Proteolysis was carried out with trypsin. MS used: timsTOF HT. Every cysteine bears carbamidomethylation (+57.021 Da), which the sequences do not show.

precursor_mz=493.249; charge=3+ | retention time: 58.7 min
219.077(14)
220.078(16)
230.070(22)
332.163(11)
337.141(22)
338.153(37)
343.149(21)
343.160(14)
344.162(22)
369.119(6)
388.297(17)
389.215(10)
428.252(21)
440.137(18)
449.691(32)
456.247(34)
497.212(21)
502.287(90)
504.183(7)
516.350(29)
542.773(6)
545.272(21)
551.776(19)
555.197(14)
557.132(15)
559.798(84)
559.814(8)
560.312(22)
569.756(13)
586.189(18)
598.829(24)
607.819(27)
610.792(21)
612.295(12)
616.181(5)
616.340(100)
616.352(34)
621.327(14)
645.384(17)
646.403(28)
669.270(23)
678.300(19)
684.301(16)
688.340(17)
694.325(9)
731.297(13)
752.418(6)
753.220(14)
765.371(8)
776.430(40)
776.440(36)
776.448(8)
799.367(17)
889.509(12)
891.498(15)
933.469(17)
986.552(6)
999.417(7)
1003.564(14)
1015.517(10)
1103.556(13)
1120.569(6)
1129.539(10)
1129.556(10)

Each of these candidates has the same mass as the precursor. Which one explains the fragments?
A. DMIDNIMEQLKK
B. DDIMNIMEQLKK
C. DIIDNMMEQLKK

The peptide is DMIDNIMEQLKK (A). Per candidate, the matched b and y ions number 9 for A, 7 for B and 4 for C.

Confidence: 99%
Fragment assignments: a(2) = 219.077; a(3) = 332.163; internal IDN = 343.160; y(3) = 388.297; internal IDNI = 456.247; y(8)(2+) = 502.287; y(4) = 516.350; y(9)(2+) = 559.798; y(10)-NH3(2+) = 607.819; y(10)(2+) = 616.340; y(5) = 645.384; b(6)-H2O = 684.301; y(6) = 776.430; y(7) = 889.509; y(8)-NH3 = 986.552; y(8) = 1003.564